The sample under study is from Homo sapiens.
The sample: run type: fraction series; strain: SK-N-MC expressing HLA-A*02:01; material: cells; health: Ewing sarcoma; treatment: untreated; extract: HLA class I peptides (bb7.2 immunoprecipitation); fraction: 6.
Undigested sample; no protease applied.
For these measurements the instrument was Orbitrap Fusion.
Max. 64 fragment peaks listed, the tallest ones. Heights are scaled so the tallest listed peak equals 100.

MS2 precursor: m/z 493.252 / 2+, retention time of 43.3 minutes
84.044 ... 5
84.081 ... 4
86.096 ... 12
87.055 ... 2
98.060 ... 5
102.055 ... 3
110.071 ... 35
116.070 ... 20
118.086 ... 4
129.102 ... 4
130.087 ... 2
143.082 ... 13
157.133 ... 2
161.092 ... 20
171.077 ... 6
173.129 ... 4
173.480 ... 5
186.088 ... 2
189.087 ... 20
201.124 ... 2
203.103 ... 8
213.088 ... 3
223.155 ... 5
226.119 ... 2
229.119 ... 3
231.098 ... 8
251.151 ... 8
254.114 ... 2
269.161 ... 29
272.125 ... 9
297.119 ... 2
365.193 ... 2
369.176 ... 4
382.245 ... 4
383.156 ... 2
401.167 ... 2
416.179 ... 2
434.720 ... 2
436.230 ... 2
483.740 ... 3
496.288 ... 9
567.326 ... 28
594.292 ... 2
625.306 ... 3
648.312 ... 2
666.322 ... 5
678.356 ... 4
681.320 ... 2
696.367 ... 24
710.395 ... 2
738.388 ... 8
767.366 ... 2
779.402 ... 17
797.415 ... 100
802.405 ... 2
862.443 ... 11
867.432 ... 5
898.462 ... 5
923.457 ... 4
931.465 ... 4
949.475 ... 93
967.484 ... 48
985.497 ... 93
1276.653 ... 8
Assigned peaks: y2 = 269.16 | y3 = 382.25 | y4 = 496.29 | y5 = 567.33 | y6 = 696.37 | y7 = 797.42 | y8 = 898.46 | b2 = 189.09 | y2-H2O = 251.15 | y6-H2O = 678.36 | y7-H2O = 779.40 | b2-H2O = 171.08 | b3-H2O = 272.13 | b4-H2O = 401.17 | a2 = 161.09 | precursor = 985.50 | int AN = 186.09 | int TT = 203.10 | int TE-H2O = 213.09 | int TE = 231.10 | int NIH = 365.19 | int TEAN = 416.18 | int ANIH = 436.23 | imm(E-H2O) = 84.04 | imm(L/I) = 86.10 | imm(N) = 87.06 | imm(E) = 102.06 | imm(H) = 110.07
Shortlist:
#1 STTEANIHL (0.99)
Mods: none
Molecular formula: C41H68N12O16
Share of listed intensity explained: 62%
Backbone bonds with an ion: 7 of 8
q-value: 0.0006
Stretches of unproven order: H8-L9